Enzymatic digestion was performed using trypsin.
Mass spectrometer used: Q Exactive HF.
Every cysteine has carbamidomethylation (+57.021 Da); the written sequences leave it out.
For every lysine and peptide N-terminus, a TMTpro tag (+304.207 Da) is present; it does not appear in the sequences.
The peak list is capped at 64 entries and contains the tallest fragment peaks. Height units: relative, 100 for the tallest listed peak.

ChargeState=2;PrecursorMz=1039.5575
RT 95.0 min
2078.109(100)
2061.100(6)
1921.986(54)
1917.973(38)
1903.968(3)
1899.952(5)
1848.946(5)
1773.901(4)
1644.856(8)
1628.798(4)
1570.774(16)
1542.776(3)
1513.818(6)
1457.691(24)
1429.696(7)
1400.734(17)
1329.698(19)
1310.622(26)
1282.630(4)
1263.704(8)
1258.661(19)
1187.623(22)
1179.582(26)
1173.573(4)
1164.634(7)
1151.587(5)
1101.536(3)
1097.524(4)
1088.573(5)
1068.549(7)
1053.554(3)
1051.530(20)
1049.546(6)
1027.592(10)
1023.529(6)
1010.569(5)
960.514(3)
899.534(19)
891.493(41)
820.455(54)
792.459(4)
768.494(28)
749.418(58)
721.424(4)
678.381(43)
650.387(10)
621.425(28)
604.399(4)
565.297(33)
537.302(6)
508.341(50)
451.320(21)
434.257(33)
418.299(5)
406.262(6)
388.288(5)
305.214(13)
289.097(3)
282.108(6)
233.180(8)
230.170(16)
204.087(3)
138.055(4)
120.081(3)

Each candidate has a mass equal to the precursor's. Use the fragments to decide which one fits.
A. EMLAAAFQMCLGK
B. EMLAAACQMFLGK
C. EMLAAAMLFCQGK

(B)

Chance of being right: 99%
What each peak is: 120.08 is imm. F, 289.10 is int(CQ), 305.21 is cleaved tag, 406.26 is a1, 434.26 is b1, 451.32 is y1, 508.34 is y2, 537.30 is a2, 565.30 is b2, 604.40 is y3-NH3, 621.43 is y3, 650.39 is a3, 678.38 is b3, 721.42 is a4, 749.42 is b4, 768.49 is y4, 792.46 is a5, 820.46 is b5, 891.49 is b6, 899.53 is y5, 1010.57 is y6-NH3, 1023.53 is a7, 1027.59 is y6, 1051.53 is b7, 1151.59 is a8, 1179.58 is b8, 1187.62 is y7, 1258.66 is y8, 1282.63 is a9, 1310.62 is b9, 1329.70 is y9, 1400.73 is y10, 1429.70 is a10, 1457.69 is b10, 1513.82 is y11, 1542.78 is a11, 1570.77 is b11, 1644.86 is y12, 2078.11 is precursor